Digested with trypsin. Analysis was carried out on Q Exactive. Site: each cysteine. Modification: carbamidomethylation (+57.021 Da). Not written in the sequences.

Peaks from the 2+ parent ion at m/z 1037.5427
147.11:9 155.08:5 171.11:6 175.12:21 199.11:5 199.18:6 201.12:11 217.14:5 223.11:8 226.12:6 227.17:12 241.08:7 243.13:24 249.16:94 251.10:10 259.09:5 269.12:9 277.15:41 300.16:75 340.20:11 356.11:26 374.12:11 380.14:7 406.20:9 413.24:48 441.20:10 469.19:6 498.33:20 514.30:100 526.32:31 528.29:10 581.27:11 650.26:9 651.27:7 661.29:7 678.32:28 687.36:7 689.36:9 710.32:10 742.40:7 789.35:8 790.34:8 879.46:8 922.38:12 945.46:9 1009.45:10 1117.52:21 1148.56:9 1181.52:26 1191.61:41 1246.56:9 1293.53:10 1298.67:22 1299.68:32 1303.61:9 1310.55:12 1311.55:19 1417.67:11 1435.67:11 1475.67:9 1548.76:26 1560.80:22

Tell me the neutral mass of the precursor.
Subtract 1.00728 from the m/z and multiply the result by 2: 2073.071 Da.

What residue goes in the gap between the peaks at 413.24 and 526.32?
Observed difference: 113.08. Matching residue: leucine or isoleucine (L/I). Residue mass: 113.08.

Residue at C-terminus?
Lysine [K].

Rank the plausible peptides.
ADILLLDEPTNHLDPGNVK [99%]

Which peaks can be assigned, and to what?
y5 at 514.30, b3 at 300.16, b4 at 413.24, y11 at 1191.61, b5 at 526.32, int PTNHLD at 678.32, y14 at 1548.76, b14 at 1560.80, a5 at 498.33, y13 at 1435.67, y13-H2O at 1417.67, y12-NH3 at 1303.61, int PGN at 269.12, y1 at 147.11, y8 at 879.46, y7 at 742.40

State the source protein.
ABC transporter domain-containing protein (PANT1444_LOCUS2853, A0A7S0E382), residues 572 to 590.

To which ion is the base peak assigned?
It is y5 at m/z 514.30: the last 5 residues (PGNVK), charge 1+.

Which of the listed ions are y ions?
y1, y5, y7, y8, y11, y13 and y14.

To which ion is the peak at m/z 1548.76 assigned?
m/z 1548.76 is y14: the last 14 residues (LDEPTNHLDPGNVK), charge 1+.